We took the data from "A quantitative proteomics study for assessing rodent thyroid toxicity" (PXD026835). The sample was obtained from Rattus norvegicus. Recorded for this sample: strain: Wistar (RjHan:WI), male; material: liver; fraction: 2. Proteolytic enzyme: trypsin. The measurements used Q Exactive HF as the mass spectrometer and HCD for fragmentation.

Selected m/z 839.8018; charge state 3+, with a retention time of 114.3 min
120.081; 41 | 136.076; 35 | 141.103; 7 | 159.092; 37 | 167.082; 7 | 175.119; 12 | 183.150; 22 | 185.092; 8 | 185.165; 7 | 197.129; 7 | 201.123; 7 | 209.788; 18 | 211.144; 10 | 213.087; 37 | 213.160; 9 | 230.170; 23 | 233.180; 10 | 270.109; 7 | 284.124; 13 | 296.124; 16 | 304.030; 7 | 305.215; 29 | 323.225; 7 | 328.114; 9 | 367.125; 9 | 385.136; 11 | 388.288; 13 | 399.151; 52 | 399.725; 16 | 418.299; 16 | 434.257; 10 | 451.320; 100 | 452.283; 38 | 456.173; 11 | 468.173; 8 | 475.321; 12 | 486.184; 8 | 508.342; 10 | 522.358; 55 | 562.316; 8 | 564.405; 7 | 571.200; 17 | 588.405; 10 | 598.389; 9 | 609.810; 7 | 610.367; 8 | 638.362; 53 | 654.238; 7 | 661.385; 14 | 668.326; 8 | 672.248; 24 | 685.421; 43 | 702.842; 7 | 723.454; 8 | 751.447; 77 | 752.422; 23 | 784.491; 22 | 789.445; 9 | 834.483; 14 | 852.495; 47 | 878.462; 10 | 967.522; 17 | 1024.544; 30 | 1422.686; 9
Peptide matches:
1. [TMTpro]-FWITN[Deamidated]GPDADVLVVYAK[TMTpro]: firm
Molecular formula: C107[13C]14H183N21[15N]4O32 | Theoretical neutral mass: 2516.3812 Da | Mass error: +0.9 ppm | Explained intensity: 65% | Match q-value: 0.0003 | From protein: Isovaleryl-CoA dehydrogenase, mitochondrial (Ivd, P12007) | Protein positions: 195-211 | Residues whose order the peaks leave open: P7-D10, V11-V13
Matched peaks: y1 451.320, y2 522.358, y3 685.421, y4 784.491, b1 452.283, b2 638.362, b3 751.447, b4 852.495, b5 967.522, b6 1024.544, b10 1422.686, b4-H2O 834.483, a2 610.367, a3 723.454, internal PD-CO 185.092, internal VL-CO 185.165, internal PD 213.087, internal VL 213.160, internal N[Deamidated]GP 270.109, internal PDA 284.124, internal N[Deamidated]GPD 385.136, internal PDAD 399.151, Imm-F 120.081, Imm-Y 136.076, Imm-W 159.092, intact tag 305.215